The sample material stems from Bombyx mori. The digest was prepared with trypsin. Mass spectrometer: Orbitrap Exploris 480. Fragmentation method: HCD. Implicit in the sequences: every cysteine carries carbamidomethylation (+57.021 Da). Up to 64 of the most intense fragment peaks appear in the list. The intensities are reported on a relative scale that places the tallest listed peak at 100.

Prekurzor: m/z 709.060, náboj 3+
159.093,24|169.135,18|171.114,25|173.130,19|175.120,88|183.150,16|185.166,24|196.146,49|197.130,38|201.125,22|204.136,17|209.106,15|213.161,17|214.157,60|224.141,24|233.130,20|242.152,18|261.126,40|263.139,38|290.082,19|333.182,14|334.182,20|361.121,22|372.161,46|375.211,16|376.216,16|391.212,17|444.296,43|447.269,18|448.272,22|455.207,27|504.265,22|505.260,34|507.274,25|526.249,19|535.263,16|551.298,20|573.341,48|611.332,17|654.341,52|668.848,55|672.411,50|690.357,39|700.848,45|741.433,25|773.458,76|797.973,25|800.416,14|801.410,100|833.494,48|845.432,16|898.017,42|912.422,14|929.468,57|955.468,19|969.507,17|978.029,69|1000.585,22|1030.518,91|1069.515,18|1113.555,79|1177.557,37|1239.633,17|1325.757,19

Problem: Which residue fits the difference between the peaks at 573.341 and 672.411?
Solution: The gap amounts to 99.070; the matching residue is valine (V) at residue mass 99.068.

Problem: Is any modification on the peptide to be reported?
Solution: No reportable modification.

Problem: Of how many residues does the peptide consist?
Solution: 19 residues in total.

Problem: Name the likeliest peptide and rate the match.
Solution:
1. GICEAIRPLDNLTVEGLVR: 0.90

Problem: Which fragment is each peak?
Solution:
  175.120 y1
  773.458 y7
  978.029 y17++
  672.411 y6
  833.494 y15++
  573.341 y5
  444.296 y4
  898.017 y16++
  171.114 b2
  741.433 y13++
  797.973 y14++
  361.121 internal CEA
  1000.585 y9
  1325.757 y12
  1239.633 b11
  800.416 b7
Another precursor seems to contribute: QIM[Oxidation]TQFFNFAR (2+, m/z 709.85): b2 242.152, y4 507.274, y5 654.341, y6 801.410, y7 929.468, y8 1030.518, y9 1177.557